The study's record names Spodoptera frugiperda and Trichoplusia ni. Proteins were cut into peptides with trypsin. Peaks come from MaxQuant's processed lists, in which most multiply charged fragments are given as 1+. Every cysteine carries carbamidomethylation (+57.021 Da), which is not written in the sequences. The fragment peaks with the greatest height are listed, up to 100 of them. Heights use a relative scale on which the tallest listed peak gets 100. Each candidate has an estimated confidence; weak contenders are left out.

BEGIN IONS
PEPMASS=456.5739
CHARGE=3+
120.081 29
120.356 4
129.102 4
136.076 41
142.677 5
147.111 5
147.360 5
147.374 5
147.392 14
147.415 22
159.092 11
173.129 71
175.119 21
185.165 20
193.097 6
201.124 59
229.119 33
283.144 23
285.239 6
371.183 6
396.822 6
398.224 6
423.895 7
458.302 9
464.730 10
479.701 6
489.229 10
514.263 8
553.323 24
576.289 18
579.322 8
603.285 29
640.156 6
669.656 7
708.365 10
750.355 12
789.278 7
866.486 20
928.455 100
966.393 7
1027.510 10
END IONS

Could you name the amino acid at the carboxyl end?
Residue: arginine (R).

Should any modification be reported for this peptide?
None.

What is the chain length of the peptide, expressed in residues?
Its length is 11 residues.

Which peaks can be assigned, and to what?
173.13 is a2+, 201.12 is b2+, 553.32 is y4+, 175.12 is y1+, 866.49 is y7+, 159.09 is W immonium, 398.22 is y6++

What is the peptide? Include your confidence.
TVWDAELHQLR
Est. probability: 98%

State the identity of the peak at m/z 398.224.
mz=398.224; ion=y6++; description=the last 6 residues (ELHQLR), charge 2+

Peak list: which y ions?
y1, y4, y6 and y7.

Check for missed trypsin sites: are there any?
None.